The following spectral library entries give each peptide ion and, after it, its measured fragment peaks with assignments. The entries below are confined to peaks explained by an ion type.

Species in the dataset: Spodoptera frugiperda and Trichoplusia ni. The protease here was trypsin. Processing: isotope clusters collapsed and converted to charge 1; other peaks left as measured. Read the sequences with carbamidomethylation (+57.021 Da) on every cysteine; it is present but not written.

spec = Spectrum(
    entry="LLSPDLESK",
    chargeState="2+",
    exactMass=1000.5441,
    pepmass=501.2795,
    mz_array=np.array([129.103, 147.113, 157.098, 185.093, 199.181, 201.124, 213.088, 227.176, 229.118, 234.145, 282.109, 300.119, 314.207, 326.171, 363.187, 413.204, 455.214, 476.272, 542.246, 591.300, 670.340, 688.351, 757.374, 775.384, 870.460, 888.468]),
    intensity_array=np.array([2, 1, 2, 2, 52, 4, 3, 25, 1, 9, 2, 6, 4, 4, 6, 5, 7, 12, 12, 12, 2, 63, 13, 100, 5, 16]),
    label=["y1-H2O+", "y1+", "int(SP-CO)", "int(SP)", "a2+", "int(LS)", "int(PD)", "b2+", "int(DL)", "y2+", "int(SPD-H2O)", "int(SPD)", "b3+", "int(PDL)", "y3+", "int(LSPD)", "int(PDLE)", "y4+", "int(PDLES)", "y5+", "y6-H2O+", "y6+", "y7-H2O+", "y7+", "y8-H2O+", "y8+"]
)
Reliability: high, 99%

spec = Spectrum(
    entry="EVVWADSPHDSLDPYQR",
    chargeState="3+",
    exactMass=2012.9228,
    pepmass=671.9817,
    mz_array=np.array([159.092, 175.120, 201.124, 211.108, 229.118, 235.119, 286.154, 310.176, 328.189, 350.147, 373.151, 496.256, 557.250, 563.294, 665.286, 678.323, 878.440, 993.464, 1130.523, 1223.532, 1227.577, 1314.608, 1411.637, 1429.634, 1483.658, 1500.674, 1686.752, 1785.823]),
    intensity_array=np.array([22, 6, 39, 6, 23, 4, 7, 4, 3, 2, 2, 5, 3, 100, 9, 7, 15, 23, 35, 8, 43, 16, 4, 22, 2, 46, 48, 21]),
    label=["immonium W", "y1+", "a2+", "b2-H2O+", "b2+", "int(PH)", "y2-NH3+", "b3-H2O+", "b3+", "int(PHD)", "int(WAD)", "b4-H2O+", "y9-NH3++", "y4+", "int(PHDSLD)", "y5+", "y7+", "y8+", "y9+", "b11+", "y10+", "y11+", "y12-H2O+", "y12+", "y13-NH3+", "y13+", "y14+", "y15+"]
)
Reliability: high, 99%